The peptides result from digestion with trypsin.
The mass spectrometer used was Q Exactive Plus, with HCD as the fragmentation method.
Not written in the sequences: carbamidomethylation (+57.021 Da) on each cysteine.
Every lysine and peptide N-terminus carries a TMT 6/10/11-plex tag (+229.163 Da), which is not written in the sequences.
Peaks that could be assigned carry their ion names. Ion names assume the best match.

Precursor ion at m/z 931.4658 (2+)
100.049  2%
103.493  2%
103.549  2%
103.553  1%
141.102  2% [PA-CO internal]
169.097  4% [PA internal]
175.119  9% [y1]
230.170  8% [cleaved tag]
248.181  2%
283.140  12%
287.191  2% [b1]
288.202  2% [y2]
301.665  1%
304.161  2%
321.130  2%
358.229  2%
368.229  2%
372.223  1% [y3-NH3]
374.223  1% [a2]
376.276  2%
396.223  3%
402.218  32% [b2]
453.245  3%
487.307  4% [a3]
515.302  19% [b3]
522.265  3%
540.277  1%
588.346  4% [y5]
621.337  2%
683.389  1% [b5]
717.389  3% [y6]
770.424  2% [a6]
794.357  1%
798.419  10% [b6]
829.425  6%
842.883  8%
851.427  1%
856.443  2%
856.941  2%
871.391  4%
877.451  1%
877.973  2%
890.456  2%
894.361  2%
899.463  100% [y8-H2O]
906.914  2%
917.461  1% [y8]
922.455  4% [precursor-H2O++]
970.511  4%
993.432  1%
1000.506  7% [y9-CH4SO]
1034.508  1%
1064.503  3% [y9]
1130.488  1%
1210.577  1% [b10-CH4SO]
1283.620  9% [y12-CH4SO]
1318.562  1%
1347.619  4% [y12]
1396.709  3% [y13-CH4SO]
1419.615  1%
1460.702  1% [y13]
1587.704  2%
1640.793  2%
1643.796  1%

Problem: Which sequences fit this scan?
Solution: GDIPADM[Oxidation]AEEAQTLR
How sure: near certain, 99%